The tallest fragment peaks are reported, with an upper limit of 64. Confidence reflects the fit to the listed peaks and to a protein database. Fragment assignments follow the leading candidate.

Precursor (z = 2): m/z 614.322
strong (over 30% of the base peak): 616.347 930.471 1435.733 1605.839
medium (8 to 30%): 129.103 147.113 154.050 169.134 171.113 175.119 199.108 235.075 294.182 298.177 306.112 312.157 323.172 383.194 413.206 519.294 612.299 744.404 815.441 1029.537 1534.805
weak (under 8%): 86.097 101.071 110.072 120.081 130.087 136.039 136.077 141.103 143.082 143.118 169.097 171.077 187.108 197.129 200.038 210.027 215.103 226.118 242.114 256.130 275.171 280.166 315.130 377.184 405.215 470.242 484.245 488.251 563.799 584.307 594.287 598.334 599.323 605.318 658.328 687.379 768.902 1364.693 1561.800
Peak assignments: y1+ = 147.113; y2+ = 294.182; y4+ = 519.294; y5+ = 616.347; y6+ = 687.379; y7+ = 744.404; y8+ = 815.441; y9+ = 930.471; y10+ = 1029.537; y11++ = 563.799; b2+ = 199.108; b3+ = 298.177; b4+ = 413.206; b5+ = 484.245; b7+ = 612.299; y1-H2O+ = 129.103; y1-NH3+ = 130.087; y3-NH3+ = 405.215; y5-NH3+ = 599.323; b3-H2O+ = 280.166; b7-H2O+ = 594.287; a2+ = 171.113; a7+ = 584.307; precursor-H2O++ = 605.318; int. AP-CO = 141.103; int. AP = 169.097; int. PV-CO = 169.134; int. VD-CO = 187.108; int. PV = 197.129; int. VD = 215.103; int. PQ = 226.118; int. PVD = 312.157; int. DAGA = 315.130; int. PPQ = 323.172; int. PVDA = 383.194; int. PPQF = 470.242; Imm-Q = 101.071; Imm-F = 120.081
Peptide: TPVDAGAPPQFK
How sure: confident, 99%
Theoretical neutral mass: 1226.6295 Da
Matched intensity: 67%
From protein: Actin-related protein 4 (BJF96_g4279, A0A2J8EEI2)
Organism: Verticillium dahliae
Observed mass: 1226.629 Da
Order not fixed by the main ion series: P9-Q10

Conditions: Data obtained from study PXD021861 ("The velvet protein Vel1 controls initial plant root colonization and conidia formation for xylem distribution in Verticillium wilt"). The sample analysed here came from Verticillium dahliae JR2. Recorded for this sample: strain: JR2; material: mycelium; medium: potato dextrose medium; time: 72 h growth; extract: GFP-Trap affinity pull-down. Enzyme used for proteolysis: trypsin. Acquisition instrument: Q Exactive HF. Processing: isotope clusters collapsed and converted to charge 1; other peaks left as measured.